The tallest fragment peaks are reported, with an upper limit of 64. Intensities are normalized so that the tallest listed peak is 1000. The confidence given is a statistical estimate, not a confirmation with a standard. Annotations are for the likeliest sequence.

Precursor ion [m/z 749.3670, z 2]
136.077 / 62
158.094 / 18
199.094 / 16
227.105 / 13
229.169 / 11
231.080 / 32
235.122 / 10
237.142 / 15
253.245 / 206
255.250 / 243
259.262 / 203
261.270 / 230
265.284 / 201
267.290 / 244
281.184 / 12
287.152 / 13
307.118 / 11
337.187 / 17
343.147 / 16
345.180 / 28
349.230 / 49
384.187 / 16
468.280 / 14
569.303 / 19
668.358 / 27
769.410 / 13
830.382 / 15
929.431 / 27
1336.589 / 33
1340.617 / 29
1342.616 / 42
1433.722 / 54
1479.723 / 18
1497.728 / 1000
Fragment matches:
569.303 y5
830.382 y7 +TC(+57.02)
468.280 b1 +(+304.21)-Y
668.358 b3 +AE
769.410 b4 +T
929.431 b5 +C(+57.02)
158.094 y1-NH3
384.187 y3-NH3
1497.728 prec
136.077 immonium Y
Likeliest peptide: (+304.21)-YAETC(+57.02)PAPER 0.75

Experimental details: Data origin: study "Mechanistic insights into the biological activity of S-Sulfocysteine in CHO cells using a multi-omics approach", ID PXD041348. The sample is from Cricetulus griseus. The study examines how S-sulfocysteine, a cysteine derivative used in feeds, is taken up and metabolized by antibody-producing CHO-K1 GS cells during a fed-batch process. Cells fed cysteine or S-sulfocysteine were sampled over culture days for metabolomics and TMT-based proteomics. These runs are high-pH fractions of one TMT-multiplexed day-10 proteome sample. The sample: run type: fraction series; strain: CHO-K1 GS; material: cells; extract: tryptic peptides, high pH reversed-phase fraction; fraction: fraction 1. Cleaved with trypsin. Instrument: timsTOF Pro.